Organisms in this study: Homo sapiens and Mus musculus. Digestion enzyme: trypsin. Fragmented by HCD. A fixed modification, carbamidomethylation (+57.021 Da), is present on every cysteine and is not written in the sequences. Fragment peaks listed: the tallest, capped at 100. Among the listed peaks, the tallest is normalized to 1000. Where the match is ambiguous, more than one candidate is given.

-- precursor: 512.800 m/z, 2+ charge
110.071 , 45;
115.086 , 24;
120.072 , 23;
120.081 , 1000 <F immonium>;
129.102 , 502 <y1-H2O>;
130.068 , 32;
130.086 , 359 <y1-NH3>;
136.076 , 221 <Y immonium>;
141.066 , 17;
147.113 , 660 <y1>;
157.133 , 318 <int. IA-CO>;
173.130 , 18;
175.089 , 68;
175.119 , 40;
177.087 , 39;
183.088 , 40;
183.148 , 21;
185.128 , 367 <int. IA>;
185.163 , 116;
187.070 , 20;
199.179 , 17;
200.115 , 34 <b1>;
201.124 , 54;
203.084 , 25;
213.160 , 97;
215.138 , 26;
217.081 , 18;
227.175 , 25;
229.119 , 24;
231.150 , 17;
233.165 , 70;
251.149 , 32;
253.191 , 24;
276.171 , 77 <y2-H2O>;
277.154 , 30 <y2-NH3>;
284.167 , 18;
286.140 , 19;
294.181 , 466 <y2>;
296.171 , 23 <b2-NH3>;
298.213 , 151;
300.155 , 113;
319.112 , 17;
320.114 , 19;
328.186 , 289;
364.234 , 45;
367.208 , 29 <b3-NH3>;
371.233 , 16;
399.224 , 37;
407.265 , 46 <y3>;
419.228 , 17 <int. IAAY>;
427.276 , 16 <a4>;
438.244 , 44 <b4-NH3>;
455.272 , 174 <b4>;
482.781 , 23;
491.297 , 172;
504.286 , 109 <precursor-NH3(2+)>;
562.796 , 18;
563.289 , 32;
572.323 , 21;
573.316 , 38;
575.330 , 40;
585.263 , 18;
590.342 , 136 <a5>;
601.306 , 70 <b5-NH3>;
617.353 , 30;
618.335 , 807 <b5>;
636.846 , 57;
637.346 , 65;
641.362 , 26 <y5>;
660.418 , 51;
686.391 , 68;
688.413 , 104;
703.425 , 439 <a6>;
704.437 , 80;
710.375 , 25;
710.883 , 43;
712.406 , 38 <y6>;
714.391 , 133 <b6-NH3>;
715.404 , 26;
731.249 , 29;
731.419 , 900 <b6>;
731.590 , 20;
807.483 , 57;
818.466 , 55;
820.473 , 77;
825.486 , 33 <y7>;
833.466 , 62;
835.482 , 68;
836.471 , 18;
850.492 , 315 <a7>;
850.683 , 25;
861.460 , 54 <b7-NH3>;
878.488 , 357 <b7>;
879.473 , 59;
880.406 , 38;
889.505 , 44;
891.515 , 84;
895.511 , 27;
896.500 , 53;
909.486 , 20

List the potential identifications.
(carb)-RIAAYLFK
Chance of being right: 90%

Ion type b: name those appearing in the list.
b1, b4, b5, b6 and b7.

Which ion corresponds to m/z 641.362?
The ion at m/z 641.362 is y5, corresponding to the last 5 residues (AYLFK), charge 1+.

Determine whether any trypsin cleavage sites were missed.
1, located after R1.

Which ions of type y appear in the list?
y1, y2, y3, y5, y6 and y7.